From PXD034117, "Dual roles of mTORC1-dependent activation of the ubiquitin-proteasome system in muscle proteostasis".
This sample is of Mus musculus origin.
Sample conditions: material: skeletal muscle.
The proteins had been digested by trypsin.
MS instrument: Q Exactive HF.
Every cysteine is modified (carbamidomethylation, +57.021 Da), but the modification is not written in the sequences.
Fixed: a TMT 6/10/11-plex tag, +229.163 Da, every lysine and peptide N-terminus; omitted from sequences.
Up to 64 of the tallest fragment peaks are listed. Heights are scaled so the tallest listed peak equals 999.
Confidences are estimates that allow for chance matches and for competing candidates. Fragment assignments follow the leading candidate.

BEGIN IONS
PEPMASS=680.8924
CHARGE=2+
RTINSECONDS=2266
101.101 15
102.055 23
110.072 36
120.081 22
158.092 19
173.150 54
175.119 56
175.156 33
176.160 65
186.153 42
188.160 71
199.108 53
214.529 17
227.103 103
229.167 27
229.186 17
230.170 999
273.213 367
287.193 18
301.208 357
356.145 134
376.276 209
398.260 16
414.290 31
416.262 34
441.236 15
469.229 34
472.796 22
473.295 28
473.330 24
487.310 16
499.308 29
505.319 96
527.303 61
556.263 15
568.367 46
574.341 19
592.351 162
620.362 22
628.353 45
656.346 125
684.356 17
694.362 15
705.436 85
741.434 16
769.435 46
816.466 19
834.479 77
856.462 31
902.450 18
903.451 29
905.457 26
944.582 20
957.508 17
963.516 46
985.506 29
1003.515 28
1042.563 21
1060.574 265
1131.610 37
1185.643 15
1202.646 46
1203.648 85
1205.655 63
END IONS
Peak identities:
y1 +K: 376.276
y2 +E: 505.319
y3 +S: 592.351
y4 +L: 705.436
y5 +E: 834.479
y6 +E: 963.516
y7 +P: 1060.574
b1 +A: 301.208
b2 +P: 398.260
b3 +E: 527.303
b4 +E: 656.346
b5 +L: 769.435
b6 +S: 856.462
b7 +E: 985.506
y2-H2O: 487.310
y3-H2O: 574.341
y5-H2O: 816.466
y7-H2O: 1042.563
a1: 273.213
a3: 499.308
a4: 628.353
a5: 741.434
a7: 957.508
internal-PE-CO: 199.108
internal-PE: 227.103
internal-PEE: 356.145
internal-PEEL: 469.229
internal-PEELS: 556.263
E immonium: 102.055
cleaved tag: 230.170
Peptide call: APEELSEK - secure, 99%
Formula: C54[13C]8H103N11[15N]2O20 | Calculated monoisotopic mass: 1359.7651 Da | Matched intensity: 76% | Bond coverage: 7 of 7 | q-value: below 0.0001 | Protein: DDB1- and CUL4-associated factor 6 (Dcaf6, Q9DC22) | Species: Mus musculus | Precursor neutral mass: 1359.770 Da | Order not shown by the fragments: none